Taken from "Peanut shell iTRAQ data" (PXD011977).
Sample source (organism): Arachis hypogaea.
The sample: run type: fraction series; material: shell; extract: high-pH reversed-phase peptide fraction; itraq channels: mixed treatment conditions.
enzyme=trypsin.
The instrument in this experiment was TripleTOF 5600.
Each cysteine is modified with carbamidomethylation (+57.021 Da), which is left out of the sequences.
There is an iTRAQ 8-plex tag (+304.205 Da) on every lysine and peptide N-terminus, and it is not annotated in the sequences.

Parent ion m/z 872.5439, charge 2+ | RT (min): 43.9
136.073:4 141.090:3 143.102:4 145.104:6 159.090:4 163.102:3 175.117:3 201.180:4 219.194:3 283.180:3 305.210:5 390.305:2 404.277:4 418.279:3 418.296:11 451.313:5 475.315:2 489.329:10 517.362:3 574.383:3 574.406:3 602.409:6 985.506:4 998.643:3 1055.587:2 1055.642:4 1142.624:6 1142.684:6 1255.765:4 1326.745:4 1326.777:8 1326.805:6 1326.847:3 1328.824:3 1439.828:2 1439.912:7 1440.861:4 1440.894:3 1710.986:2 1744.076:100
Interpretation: IAISGPTLASLIQR
Match confidence: fairly confident, 90%
Elemental formula: C71[13C]7H138N21[15N]O22 | Explained intensity: 19% | Bonds covered: 6 of 13 | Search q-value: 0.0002 | Observed mass: 1743.073 Da
Labelled peaks: 175.117 is y1; 305.210 is intact tag; 390.305 is a1; 418.296 is b1; 489.329 is b2; 602.409 is b3; 1055.642 is y10; 1326.777 is y13; 1328.824 is b11